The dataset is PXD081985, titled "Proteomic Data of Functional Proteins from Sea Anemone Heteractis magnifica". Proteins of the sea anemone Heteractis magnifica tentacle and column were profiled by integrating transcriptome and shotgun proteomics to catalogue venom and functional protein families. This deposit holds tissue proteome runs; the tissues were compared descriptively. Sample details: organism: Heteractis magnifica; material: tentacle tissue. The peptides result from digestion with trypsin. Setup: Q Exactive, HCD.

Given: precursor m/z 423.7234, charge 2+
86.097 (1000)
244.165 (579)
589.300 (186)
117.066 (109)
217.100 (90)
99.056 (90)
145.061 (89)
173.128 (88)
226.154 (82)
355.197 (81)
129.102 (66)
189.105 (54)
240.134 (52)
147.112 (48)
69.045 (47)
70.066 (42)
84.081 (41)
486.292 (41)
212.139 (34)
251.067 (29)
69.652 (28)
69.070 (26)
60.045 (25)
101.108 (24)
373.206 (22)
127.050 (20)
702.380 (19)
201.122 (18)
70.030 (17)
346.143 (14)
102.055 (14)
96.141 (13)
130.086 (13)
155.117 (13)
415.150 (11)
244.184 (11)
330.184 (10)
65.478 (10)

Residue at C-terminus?
K, lysine.

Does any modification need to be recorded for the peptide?
None to report.

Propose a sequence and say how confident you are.
GSICLEPK (almost certain)

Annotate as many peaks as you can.
immonium S = 60.045; immonium P = 70.066; immonium K-NH3 = 84.081; immonium L/I = 86.097; immonium K = 101.108; immonium E = 102.055; a2 = 117.066; b2-H2O = 127.050; y1-H2O = 129.102; y1-NH3 = 130.086; b2 = 145.061; y1 = 147.112; internal SI-CO = 173.128; internal IC-CO = 189.105; internal SI = 201.122; internal IC = 217.100; y2-H2O = 226.154; b3-H2O = 240.134; y2 = 244.165; internal ICL = 330.184; internal CLE = 346.143; y3-H2O = 355.197; y3 = 373.206; y4 = 486.292; y5 = 589.300; y6 = 702.380

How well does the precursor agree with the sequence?
Calculated m/z 423.7231 implies an error of +0.7 ppm.